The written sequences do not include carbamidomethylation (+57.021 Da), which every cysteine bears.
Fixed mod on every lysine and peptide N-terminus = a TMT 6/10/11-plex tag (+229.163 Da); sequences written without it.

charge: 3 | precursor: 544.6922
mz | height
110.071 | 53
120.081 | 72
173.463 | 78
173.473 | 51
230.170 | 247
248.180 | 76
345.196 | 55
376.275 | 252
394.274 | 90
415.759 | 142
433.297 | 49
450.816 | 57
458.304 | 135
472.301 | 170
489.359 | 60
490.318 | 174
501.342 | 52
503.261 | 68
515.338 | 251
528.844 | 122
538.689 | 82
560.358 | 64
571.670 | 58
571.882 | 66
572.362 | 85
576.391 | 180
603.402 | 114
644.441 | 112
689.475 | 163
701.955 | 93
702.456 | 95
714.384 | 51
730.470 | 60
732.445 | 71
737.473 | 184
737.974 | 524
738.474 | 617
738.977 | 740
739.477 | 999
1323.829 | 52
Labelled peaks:
376.275  y1
489.359  y2
576.391  y3
689.475  y4
644.441  y7(2+)
345.196  b1
702.456  b2
415.759  b3(2+)
472.301  b4(2+)
528.844  b5(2+)
572.362  b6(2+)
538.689  parent-H2O(3+)
230.170  tag ion
Candidates:
1. DKQILSIK (99%)
Monoisotopic mass: 1631.0590 Da; Precursor error: -2.6 ppm; Matched intensity: 26%; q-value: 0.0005; Precursor neutral mass: 1631.055 Da

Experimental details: The sample material stems from Thermochaetoides thermophila. The sample: strain: CGMCC 3.17990; material: mycelium; medium: CCM medium; time: 3 days growth; temperature: 30, 50 and 55 °C mixed in one TMT set; fraction: 2. The digestion used trypsin. Instrument: Q Exactive Plus, HCD.